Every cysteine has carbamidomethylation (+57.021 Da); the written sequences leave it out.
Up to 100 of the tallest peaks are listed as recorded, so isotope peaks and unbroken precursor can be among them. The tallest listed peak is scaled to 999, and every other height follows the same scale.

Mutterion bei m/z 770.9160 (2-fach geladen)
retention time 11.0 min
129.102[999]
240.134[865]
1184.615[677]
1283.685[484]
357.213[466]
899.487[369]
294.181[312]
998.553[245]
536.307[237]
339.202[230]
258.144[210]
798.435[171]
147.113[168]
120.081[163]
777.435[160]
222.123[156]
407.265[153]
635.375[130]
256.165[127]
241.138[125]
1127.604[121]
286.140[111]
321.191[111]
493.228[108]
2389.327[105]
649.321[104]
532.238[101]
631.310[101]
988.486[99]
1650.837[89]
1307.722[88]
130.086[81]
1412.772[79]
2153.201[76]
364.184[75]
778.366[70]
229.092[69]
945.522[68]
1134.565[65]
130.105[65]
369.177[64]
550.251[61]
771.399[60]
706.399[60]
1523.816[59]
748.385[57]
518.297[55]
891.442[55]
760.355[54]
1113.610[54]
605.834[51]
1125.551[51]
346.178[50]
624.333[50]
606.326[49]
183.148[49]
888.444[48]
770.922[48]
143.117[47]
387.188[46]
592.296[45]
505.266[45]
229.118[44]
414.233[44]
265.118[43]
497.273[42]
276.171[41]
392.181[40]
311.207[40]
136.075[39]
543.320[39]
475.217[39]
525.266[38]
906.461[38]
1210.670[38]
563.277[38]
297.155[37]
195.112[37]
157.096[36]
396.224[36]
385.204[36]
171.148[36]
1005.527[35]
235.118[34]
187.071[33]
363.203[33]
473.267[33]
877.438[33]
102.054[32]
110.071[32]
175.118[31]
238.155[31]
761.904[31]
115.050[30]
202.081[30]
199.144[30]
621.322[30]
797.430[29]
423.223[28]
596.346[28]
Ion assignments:
147.113 y1
294.181 y2
407.265 y3
536.307 y4
635.375 y5
798.435 y6
899.487 y7
998.553 y8
1127.604 y9
1184.615 y10
1283.685 y11
706.399 y12++
258.144 b2
357.213 b3
414.233 b4
906.461 b8
1005.527 b9
1134.565 b10
624.333 b11++
129.102 y1-H2O
130.086 y1-NH3
276.171 y2-H2O
518.297 y4-H2O
240.134 b2-H2O
339.202 b3-H2O
396.224 b4-H2O
525.266 b5-H2O
888.444 b8-H2O
988.486 b9-NH3
102.054 a1
761.904 prec-H2O++
157.096 internal VG
187.071 internal GE
229.118 internal EV
265.118 internal TY
286.140 internal VGE
346.178 internal VTY-H2O
364.184 internal VTY
385.204 internal VGEV
387.188 internal GEVT
392.181 internal YVE
493.228 internal EVTY
505.266 internal YVEL
120.081 immonium F
136.075 immonium Y
130.105 y1-H2O iso1
241.138 b2-H2O iso1
Best hit: EKVGEVTYVELFK (99%)
Molecular formula: C72H113N15O22
Share of listed intensity explained: 71%
Bonds covered: 12 of 12

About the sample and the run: Digestion: trypsin. The mass spectrometer used for acquisition was Orbitrap Fusion Lumos.